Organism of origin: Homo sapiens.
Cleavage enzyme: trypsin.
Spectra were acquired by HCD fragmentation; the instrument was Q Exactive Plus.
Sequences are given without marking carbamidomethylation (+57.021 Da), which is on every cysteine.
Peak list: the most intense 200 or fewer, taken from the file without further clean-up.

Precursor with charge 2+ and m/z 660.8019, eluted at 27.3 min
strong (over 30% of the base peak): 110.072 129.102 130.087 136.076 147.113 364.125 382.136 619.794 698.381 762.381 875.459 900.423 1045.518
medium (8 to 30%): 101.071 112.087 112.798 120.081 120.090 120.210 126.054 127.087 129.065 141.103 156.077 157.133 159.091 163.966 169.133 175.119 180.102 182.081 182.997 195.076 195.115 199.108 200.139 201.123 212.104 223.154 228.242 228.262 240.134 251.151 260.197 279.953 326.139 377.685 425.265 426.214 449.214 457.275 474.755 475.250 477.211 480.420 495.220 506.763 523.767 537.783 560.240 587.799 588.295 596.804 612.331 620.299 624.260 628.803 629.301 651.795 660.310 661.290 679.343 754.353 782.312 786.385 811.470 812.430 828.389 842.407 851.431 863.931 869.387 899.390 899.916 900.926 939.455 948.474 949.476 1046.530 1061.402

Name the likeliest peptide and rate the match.
EDHLM(+15.99)SAM(+15.99)NIK
Estimated confidence: 0.99

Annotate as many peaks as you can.
imm H = 110.072 | y1-H2O = 129.102 | y1-NH3 = 130.087 | y1 = 147.113 | y2 = 260.197 | b3-H2O = 364.125 | b3 = 382.136 | y4-CH4SO = 457.275 | b4-H2O = 477.211 | b4 = 495.220 | precursor-CH4SO²⁺ = 628.803 | precursor-CH4SO²⁺ 13C = 629.301 | precursor-H2O²⁺ = 651.795 | y6 = 679.343 | y7-CH4SO = 762.381 | b7-H2O = 782.312 | y8-CH4SO = 875.459 | y8 = 939.455 | b9 = 1061.402